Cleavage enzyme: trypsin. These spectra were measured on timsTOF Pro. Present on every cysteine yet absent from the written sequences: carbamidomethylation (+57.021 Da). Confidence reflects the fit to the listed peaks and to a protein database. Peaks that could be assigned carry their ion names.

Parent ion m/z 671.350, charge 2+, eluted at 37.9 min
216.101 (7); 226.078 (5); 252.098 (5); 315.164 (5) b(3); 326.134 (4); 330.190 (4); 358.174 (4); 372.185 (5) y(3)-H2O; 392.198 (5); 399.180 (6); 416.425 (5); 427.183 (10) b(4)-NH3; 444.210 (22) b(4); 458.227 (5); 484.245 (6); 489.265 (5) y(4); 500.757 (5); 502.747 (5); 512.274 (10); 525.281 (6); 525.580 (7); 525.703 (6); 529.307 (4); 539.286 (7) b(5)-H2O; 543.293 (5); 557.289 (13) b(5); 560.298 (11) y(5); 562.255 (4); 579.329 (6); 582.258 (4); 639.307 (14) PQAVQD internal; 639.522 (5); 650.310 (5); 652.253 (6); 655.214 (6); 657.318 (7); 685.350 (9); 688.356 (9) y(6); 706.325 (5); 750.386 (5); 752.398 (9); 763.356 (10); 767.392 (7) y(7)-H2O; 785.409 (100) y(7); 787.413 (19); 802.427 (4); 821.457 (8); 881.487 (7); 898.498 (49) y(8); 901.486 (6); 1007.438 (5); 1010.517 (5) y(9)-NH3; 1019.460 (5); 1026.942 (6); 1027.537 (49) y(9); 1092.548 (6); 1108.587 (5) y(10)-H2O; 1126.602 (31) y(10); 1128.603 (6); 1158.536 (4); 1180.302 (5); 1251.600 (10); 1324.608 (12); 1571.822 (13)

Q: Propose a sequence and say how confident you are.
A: TNVELPQAVQDK
Reliability: 99%
Close rivals: none in contention

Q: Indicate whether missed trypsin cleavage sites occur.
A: Zero missed sites.

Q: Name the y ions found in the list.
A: y4, y5, y6, y7, y8, y9 and y10.

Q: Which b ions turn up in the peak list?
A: b3, b4 and b5.

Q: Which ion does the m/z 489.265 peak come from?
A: For m/z 489.265, the assignment is y(4): the last 4 residues (VQDK), charge 1+.